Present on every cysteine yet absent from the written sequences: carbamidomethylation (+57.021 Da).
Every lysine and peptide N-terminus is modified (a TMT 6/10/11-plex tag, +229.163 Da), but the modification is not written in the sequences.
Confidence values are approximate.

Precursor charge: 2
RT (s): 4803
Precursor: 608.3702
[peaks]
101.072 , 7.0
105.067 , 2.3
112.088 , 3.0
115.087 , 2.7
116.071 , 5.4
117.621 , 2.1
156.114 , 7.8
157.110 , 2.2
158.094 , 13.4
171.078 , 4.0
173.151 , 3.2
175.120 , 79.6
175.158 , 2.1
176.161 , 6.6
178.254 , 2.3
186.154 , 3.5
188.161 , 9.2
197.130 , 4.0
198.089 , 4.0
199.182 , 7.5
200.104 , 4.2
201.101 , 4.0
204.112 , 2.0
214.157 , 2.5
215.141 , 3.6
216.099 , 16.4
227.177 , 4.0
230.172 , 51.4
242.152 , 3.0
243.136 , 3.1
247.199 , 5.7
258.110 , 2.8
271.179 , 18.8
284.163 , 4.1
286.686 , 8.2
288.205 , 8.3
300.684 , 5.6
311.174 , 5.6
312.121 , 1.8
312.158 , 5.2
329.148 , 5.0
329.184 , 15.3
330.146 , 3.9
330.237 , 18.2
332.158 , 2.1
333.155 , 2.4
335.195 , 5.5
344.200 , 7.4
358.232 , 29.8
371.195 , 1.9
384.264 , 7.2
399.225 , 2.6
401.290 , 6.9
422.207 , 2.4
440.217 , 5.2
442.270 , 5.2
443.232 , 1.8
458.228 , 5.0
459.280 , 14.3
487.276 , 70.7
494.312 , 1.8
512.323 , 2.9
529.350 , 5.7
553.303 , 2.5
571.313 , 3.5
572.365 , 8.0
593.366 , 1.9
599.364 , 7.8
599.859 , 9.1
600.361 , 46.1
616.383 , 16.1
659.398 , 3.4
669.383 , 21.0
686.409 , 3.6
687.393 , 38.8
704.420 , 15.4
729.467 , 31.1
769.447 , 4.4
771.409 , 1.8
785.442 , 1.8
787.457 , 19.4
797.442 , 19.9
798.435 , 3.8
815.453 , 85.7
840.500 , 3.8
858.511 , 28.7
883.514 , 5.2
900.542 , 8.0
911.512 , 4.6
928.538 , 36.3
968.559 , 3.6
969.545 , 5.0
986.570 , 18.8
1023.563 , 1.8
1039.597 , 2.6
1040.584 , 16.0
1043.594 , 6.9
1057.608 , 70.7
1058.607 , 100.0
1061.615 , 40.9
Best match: QEISQLIR
Confidence in the match: 0.99
Modifications: only the fixed ones | Error: +6.0 ppm | Intensity explained: 64% | Bonds covered: 7 of 7 | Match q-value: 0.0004 | Organism: Desulfitobacterium hafniense | Stretches of unproven order: none
Matched peaks:
- y1+, 175.12
- y2+, 288.21
- y3+, 401.29
- y4+, 529.35
- y5+, 616.38
- y6+, 729.47
- y7+, 858.51
- b1+, 358.23
- b2+, 487.28
- b3+, 600.36
- b4+, 687.39
- b5+, 815.45
- b6+, 928.54
- y1-H2O+, 157.11
- y1-NH3+, 158.09
- y2-NH3+, 271.18
- y3-NH3+, 384.26
- y4-NH3+, 512.32
- y7-H2O+, 840.50
- b4-H2O+, 669.38
- b5-H2O+, 797.44
- b6-NH3+, 911.51
- a1+, 330.24
- a2+, 459.28
- a3+, 572.37
- a4+, 659.40
- a5+, 787.46
- a6+, 900.54
- precursor-H2O++, 599.36
- precursor-NH3++, 599.86
- int(SQ-H2O), 198.09
- int(LI-CO), 199.18
- int(QL-CO), 214.16
- int(EI-CO), 215.14
- int(SQ), 216.10
- int(LI), 227.18
- int(QL), 242.15
- int(EI), 243.14
- int(ISQ-H2O), 311.17
- int(ISQ), 329.18
- int(ISQL), 442.27
- int(EISQ), 458.23
- imm Q, 101.07
- imm R-NH3, 112.09
- tag ion, 230.17

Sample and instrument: Sample from Desulfitobacterium hafniense DCB-2. Sample details: strain: DCB-2; material: cells; extract: OFF-Gel peptide fraction; fraction: 07. Proteolysis was carried out with trypsin. Instrument = Orbitrap Fusion Lumos; fragmentation = HCD.